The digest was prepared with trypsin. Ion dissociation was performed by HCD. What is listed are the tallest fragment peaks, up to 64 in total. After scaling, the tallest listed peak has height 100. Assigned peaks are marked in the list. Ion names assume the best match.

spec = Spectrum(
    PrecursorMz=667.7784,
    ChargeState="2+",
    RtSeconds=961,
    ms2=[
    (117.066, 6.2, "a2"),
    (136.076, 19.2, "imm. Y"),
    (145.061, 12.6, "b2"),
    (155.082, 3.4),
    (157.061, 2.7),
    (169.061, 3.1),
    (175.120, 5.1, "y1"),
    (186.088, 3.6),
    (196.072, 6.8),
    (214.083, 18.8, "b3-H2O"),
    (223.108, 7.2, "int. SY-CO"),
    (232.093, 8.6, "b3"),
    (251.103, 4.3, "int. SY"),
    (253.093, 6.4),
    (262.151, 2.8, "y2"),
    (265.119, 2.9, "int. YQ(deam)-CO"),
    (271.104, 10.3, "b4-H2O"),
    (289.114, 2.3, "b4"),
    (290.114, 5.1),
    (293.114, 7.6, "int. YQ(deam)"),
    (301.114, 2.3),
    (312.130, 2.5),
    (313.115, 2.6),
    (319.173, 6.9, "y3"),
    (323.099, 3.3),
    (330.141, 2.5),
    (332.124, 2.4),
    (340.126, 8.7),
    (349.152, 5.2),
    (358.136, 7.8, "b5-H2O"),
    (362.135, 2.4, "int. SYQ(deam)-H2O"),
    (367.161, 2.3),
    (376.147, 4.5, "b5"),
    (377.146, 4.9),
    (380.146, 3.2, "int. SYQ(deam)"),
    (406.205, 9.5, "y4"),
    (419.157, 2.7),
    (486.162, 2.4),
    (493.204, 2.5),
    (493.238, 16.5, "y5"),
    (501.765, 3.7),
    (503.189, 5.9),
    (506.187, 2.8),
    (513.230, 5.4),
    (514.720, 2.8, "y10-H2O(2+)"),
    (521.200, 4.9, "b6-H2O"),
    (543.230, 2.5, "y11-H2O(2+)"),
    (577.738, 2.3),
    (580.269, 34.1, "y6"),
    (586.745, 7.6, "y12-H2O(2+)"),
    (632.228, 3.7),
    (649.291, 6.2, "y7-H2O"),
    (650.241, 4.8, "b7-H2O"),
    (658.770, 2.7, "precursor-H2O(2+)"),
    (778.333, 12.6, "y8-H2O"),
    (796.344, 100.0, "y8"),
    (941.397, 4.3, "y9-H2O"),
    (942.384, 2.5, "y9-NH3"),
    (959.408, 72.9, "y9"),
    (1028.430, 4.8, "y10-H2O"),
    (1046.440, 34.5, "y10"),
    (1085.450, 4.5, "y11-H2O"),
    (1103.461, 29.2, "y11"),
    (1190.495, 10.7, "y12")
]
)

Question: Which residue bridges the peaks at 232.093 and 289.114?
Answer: The interval measures 57.021 and matches glycine (G), residue mass 57.021.

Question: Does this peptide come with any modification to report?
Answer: Yes; deamidation on Q7.

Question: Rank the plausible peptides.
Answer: GSSGSYQ(deam)SSSSGSR [99%]